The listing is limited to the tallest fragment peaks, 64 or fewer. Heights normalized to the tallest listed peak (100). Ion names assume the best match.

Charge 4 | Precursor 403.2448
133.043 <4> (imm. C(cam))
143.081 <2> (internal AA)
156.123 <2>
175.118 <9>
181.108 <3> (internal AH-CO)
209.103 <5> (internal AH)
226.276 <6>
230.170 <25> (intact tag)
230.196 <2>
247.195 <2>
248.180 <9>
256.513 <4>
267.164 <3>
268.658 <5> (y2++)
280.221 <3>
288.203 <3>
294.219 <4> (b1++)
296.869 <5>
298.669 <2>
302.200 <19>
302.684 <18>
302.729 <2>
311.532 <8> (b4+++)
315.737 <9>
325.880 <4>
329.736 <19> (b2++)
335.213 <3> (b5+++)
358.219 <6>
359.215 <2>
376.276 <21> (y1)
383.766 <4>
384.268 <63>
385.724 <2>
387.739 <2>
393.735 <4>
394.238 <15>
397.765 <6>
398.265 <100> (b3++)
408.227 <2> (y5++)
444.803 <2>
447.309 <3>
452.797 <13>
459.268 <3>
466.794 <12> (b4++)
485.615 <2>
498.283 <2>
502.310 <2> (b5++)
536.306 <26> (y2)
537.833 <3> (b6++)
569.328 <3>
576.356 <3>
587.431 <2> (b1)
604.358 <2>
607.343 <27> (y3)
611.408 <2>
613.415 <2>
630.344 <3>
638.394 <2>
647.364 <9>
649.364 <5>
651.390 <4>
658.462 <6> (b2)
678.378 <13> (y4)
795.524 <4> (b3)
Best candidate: (+229.16)-K(+229.16)AHHAAC(+57.02)K(+229.16)
Confidence: confident, 99%
PTMs: a TMT 6/10/11-plex tag on the N-terminus, a TMT 6/10/11-plex tag on K1, carbamidomethylation on C7 and a TMT 6/10/11-plex tag on K8 | Formula: C62[13C]12H123N18[15N]3O16S | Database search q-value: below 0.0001 | Neutral mass: 1608.950 Da | Order taken from the database: none

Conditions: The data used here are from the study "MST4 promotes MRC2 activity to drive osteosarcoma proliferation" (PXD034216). The origin of the sample is Homo sapiens. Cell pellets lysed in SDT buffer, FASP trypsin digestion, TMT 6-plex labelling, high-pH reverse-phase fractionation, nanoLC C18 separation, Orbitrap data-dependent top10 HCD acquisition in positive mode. enzyme=trypsin. Spectra were recorded on Orbitrap Fusion using HCD fragmentation.